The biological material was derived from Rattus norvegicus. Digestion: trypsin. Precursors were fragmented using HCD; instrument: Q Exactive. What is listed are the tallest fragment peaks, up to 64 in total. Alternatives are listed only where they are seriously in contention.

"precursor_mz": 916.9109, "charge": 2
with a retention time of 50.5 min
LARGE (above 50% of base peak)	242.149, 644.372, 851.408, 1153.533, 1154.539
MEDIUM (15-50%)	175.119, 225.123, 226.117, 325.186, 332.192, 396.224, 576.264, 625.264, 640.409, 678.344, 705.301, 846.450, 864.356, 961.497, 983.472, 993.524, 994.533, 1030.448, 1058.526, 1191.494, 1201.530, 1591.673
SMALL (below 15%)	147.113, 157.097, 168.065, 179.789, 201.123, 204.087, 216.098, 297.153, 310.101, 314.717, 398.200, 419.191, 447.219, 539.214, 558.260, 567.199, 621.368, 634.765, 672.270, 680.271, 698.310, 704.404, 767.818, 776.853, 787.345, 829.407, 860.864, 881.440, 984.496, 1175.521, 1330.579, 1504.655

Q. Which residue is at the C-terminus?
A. Lysine, symbol K.

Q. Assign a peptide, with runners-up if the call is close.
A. LQSSSEGNDPLEEDGQK
Assignment confidence: 0.99

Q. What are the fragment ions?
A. y1 147.11; b2-NH3 225.12; b2 242.15; y3 332.19; b4-H2O 398.20; y4 447.22; y5-H2O 558.26; y5 576.26; y6 705.30; y15-H2O^2 787.35; y11 1201.53; y12 1330.58; y14 1504.66; y15 1591.67

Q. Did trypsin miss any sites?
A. None.